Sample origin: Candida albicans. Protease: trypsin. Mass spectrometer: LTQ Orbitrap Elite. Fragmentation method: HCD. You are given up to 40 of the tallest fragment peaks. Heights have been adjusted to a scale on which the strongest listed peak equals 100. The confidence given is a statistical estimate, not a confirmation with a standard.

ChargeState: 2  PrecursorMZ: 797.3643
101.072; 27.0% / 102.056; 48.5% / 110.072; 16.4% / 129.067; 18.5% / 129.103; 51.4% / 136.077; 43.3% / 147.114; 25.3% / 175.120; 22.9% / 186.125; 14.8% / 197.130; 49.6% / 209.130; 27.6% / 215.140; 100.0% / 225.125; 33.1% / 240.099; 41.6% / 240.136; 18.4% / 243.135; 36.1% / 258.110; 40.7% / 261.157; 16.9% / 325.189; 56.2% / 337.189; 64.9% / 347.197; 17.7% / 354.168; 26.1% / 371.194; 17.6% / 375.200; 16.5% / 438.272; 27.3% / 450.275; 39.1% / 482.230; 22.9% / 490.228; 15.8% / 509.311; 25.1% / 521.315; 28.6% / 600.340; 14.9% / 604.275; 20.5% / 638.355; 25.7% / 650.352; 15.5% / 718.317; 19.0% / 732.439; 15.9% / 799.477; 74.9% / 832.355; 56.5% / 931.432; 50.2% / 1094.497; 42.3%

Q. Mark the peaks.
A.
y1	147.114
y2	261.157
y3	375.200
y4	490.228
y5	604.275
y6	718.317
y7	832.355
y8	931.432
y9	1094.497
b2	243.135
y1-H2O	129.103
b2-H2O	225.125
b3-H2O	354.168
b4-H2O	482.230
a1	102.056
a2	215.140
internal-EQ-H2O	240.099
internal-EQ	258.110
internal-LEQ	371.194
immonium Q	101.072
immonium Y	136.077

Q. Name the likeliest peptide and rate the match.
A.
1. ELEQYVNNNDNNK (confidence 99%)

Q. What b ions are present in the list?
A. b2.

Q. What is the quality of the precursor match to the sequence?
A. Error in ppm: +4.6 (calculated m/z 797.3606).

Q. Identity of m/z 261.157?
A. m/z 261.157, ion y2, the last 2 residues (NK), charge 1+.

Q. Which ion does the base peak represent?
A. The peak at m/z 215.140 comes from a2, that is, the first 2 residues (EL), charge 1+, minus CO.